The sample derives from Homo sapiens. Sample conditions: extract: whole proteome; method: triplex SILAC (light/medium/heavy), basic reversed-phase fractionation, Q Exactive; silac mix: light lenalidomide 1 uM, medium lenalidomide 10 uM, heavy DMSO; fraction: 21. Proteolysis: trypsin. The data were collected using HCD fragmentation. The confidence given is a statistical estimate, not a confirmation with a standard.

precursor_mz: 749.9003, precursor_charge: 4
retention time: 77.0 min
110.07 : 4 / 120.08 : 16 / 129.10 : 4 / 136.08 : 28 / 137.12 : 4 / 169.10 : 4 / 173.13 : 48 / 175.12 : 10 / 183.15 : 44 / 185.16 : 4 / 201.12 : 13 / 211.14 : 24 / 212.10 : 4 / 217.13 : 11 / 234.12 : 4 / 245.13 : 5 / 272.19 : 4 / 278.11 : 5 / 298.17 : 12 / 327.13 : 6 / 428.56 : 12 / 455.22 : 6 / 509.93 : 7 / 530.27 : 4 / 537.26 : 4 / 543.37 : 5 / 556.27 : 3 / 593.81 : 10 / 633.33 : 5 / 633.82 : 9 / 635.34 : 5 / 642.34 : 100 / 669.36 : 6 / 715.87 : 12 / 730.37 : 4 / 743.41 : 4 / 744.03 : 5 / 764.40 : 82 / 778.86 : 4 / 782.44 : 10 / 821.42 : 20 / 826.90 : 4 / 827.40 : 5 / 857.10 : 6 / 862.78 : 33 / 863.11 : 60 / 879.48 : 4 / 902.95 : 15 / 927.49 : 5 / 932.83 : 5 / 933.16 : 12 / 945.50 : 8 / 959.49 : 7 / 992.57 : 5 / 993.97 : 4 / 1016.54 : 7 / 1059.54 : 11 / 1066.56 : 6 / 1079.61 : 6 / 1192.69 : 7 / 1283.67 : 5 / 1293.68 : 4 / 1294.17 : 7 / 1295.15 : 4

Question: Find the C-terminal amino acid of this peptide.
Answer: Arginine [R].

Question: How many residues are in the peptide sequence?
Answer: It contains 26 residues.

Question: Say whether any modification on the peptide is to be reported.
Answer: None to report.

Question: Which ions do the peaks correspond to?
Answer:
* 175.12 = y1 +R
* 543.37 = y4 +VIR
* 272.19 = y4 2+
* 593.81 = y10 2+
* 1283.67 = y11 +P
* 642.34 = y11 2+
* 428.56 = y11 3+
* 715.87 = y12 2+ +F
* 764.40 = y13 2+ +P
* 509.93 = y13 3+
* 821.42 = y14 2+ +N
* 902.95 = y15 2+ +Y
* 959.49 = y16 2+ +L
* 1066.56 = y18 2+ +TL
* 862.78 = y22 3+
* 932.83 = y24 3+ +PL
* 201.12 = b2 +SL
* 298.17 = b3 +P
* 1079.61 = b10
* 1192.69 = b11 +L
* 633.33 = y11-H2O 2+
* 633.82 = y11-NH3 2+
* 173.13 = a2
* 183.15 = internal LP-CO
* 211.14 = internal LP
* 212.10 = internal PN
* 217.13 = internal PF-CO
* 245.13 = internal PF
* 278.11 = internal YN
* 327.13 = internal PND
* 455.22 = internal PNDK
* 556.27 = internal PNDKT
* 669.36 = internal PNDKTL
* 120.08 = F immonium
* 136.08 = Y immonium
* 863.11 = y22 3+ M+1

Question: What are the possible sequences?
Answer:
#1 SLPLPNDKTLLYNPFPPTNESDVIRR	almost certain

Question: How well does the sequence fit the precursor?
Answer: Taking 749.9015 as the calculated m/z, the error equals -1.5 ppm.